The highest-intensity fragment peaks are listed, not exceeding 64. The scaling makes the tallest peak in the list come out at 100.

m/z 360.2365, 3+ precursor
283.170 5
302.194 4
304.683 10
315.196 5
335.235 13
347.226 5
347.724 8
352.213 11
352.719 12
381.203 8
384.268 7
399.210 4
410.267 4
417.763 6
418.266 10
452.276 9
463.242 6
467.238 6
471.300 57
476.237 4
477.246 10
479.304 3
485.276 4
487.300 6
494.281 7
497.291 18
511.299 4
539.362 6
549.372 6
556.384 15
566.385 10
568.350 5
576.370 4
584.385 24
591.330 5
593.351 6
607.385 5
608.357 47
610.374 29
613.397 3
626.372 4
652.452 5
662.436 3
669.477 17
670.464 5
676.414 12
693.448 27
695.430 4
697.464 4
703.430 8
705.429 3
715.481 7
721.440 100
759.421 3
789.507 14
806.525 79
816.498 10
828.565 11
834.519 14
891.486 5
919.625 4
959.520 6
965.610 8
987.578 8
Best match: LHSRVKLIL
Match probability: 99%
Monoisotopic mass: 1077.7022 Da; Source protein: COP9 signalosome complex subunit 6 (COPS6, Q7L5N1); Precursor neutral mass: 1077.688 Da
Annotation:
mz,ion
352.213,b6-18^2+
352.719,b6-17^2+
384.268,int RVK
417.763,b7^2+
471.300,int SRVK
477.246,b4-17
494.281,b4
593.351,b5
693.448,a6
703.430,b6-18
721.440,b6
806.525,a7
816.498,b7-18
828.565,y7
834.519,b7
965.610,y8

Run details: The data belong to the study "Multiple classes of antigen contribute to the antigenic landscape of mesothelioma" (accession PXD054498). In terms of species, the sample is from Homo sapiens. The study maps the HLA class I immunopeptidome of mesothelioma to find candidate vaccine antigens such as cancer-testis antigens, endogenous retrovirus peptides and modified peptides. This deposit holds four pleural effusion cell samples, one per patient with epithelioid mesothelioma, each analysed once; there is no control group. Sample details: material: pleural effusion cells; clinical group: epithelioid malignant pleural mesothelioma; extract: HLA class I peptides (W6/32 immunoprecipitation). No enzymatic digestion preceded the measurement of these peptides. Instrument for these spectra: Bruker Daltonics timsTOF series.